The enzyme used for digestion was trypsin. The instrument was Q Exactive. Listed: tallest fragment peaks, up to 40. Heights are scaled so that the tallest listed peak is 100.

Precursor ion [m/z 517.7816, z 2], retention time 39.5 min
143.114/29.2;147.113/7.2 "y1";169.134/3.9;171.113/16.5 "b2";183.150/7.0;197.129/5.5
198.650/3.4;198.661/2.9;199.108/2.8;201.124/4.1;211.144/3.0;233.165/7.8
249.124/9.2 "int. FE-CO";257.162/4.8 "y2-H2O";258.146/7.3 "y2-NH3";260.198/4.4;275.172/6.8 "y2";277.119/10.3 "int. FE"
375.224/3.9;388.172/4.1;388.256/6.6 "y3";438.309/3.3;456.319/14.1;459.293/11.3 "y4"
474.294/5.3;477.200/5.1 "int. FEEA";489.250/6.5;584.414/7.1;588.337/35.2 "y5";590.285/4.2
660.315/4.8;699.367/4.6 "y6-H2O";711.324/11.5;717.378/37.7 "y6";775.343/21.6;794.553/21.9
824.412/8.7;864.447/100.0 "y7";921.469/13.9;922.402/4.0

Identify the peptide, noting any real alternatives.
AVFEEALQK
Estimated probability: 99%
Competing matches: none close

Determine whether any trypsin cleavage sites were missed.
None present.

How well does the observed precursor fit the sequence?
Error in ppm: +4.1 (calculated m/z 517.7795).

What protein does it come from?
TPR repeat-containing protein TP_0095 (FUT82_03915, A0A0B7GRR9, Treponema phagedenis), residues 140 to 148.